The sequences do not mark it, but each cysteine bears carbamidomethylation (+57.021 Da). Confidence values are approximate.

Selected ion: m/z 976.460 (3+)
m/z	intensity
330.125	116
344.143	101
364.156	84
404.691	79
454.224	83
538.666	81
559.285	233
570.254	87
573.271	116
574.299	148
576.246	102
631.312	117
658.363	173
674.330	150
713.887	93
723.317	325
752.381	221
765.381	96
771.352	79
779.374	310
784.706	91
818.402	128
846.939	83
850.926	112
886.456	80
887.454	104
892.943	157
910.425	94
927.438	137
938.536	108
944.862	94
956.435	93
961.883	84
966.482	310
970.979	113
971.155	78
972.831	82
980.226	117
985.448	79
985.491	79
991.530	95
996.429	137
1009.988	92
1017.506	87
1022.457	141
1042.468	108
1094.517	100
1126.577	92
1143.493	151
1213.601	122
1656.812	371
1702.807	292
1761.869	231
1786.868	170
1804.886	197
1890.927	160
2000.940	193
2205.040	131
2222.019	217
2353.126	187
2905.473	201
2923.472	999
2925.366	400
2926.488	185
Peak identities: [(576.246, "y5"), (723.317, "y6 +F"), (996.429, "y8 +SW"), (1143.493, "y9 +F"), (559.285, "b5"), (658.363, "b6 +V"), (886.456, "b8 +DI"), (779.374, "b14++"), (1656.812, "b15 +V"), (892.943, "b16++ +Q"), (966.482, "b17++ +F"), (1009.988, "b18++ +S"), (2205.040, "b19 +W"), (344.143, "y3-H2O"), (2000.940, "b18-H2O"), (1094.517, "b19-NH3++")]
Best match: VTCVVVDISKDDPEVQFSWFVDDVE (prob. 0.90)
Modified residues: only the fixed ones
Chemical formula: C131H195N29O45S
Calculated mass: 2926.3583 Da
Bonds covered: 10 of 24
Termini: one end was not made by the enzyme

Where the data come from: The sample was sourced from Rattus norvegicus. Conditions of this sample: material: mesenteric artery; extract: anti-acetylated tubulin immunoprecipitation, trypsin and Glu-C digest. Proteins were cut into peptides with trypsin. Note that the instrument was timsTOF Pro. Multiply charged fragments may be listed at their singly charged m/z, since the data were charge-deconvoluted.